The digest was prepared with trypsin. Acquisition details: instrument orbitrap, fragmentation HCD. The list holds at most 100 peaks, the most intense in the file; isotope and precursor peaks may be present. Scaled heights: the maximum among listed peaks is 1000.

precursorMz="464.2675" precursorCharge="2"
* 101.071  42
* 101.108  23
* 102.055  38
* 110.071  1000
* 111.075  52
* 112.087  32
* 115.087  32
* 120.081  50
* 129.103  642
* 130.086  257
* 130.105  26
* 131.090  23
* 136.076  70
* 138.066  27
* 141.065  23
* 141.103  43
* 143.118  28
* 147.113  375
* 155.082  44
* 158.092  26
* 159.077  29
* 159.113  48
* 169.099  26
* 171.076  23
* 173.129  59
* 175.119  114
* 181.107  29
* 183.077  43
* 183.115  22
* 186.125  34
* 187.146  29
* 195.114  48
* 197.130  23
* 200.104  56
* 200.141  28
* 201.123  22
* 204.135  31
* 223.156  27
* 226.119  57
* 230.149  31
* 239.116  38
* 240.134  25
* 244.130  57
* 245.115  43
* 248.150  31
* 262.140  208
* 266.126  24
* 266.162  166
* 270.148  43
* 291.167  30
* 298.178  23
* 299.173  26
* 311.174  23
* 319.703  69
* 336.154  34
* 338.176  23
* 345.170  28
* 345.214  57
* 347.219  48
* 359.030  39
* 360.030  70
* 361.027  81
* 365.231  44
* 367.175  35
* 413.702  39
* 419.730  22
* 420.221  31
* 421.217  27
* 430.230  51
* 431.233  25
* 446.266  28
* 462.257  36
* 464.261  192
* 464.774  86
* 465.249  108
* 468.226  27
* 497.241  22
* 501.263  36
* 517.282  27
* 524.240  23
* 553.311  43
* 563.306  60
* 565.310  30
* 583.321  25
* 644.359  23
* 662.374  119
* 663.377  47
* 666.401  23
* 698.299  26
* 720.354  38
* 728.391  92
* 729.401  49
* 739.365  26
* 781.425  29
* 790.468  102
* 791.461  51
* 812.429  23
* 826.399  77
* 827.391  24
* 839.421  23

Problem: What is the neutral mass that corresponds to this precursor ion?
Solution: It comes to 926.520 Da, via (m/z − 1.00728) × 2.

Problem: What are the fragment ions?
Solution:
y1+ 147.113
y2+ 262.140
y4+ 462.257
y5+ 563.306
y6+ 662.374
y7+ 790.468
b2+ 266.162
b3+ 365.231
b5+ 553.311
b6+ 666.401
b7+ 781.425
y1-H2O+ 129.103
y1-NH3+ 130.086
y2-H2O+ 244.130
y2-NH3+ 245.115
y6-H2O+ 644.359
b2-H2O+ 248.150
b3-H2O+ 347.219
VT-CO internal 173.129
VT-H2O internal 183.115
VT internal 201.123
imm K 101.108
imm H 110.071
imm H iso1 111.075
y1-H2O+ iso1 130.105
y1-NH3+ iso1 131.090
y6+ iso1 663.377

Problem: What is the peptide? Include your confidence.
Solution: HKVTSIDK
Posterior probability: 99%